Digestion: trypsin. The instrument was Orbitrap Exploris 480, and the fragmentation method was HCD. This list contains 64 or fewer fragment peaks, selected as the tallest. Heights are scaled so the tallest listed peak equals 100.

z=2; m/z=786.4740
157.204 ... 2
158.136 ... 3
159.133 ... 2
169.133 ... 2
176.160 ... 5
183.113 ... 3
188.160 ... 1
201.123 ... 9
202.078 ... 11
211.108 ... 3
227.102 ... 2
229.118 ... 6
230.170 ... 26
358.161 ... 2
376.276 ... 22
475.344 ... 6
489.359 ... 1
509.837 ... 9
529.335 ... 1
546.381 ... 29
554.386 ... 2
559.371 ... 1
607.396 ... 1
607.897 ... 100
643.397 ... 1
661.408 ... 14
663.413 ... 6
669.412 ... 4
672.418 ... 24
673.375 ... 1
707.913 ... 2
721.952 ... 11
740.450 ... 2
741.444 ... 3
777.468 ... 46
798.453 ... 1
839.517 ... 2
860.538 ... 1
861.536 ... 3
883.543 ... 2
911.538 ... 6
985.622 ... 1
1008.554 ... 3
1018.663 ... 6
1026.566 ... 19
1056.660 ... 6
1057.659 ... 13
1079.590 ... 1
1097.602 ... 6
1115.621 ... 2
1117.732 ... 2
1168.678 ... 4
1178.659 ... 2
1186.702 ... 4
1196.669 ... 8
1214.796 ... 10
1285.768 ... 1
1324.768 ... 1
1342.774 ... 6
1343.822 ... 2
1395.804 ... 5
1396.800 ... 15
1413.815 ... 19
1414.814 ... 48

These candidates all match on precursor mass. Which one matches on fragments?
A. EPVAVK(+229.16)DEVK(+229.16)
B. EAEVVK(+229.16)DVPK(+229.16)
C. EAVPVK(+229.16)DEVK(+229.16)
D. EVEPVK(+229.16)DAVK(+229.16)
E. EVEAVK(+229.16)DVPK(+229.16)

D, EVEPVK(+229.16)DAVK(+229.16). Matches (b and y ions) = 6 for A, 3 for B, 5 for C, 19 for D and 9 for E.

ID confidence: 0.99
Ion assignments:
  201.123 a2
  211.108 b2-H2O
  227.102 internal-EP
  229.118 b2
  230.170 tag ion
  358.161 b3
  376.276 y1
  475.344 y2
  509.837 y5^2
  546.381 y3
  554.386 internal-PVK(+229.16)
  559.371 y6^2
  607.897 y7^2
  643.397 y4-H2O
  661.408 y4
  663.413 y8-H2O^2
  669.412 internal-PVK(+229.16)D
  672.418 y8^2
  721.952 y9^2
  740.450 internal-PVK(+229.16)DA
  777.468 prec-H2O^2
  839.517 internal-PVK(+229.16)DAV
  883.543 a6
  911.538 b6
  1008.554 b7-H2O
  1018.663 y5
  1026.566 b7
  1079.590 b8-H2O
  1097.602 b8
  1117.732 y6
  1168.678 a9
  1178.659 b9-H2O
  1196.669 b9
  1214.796 y7
  1343.822 y8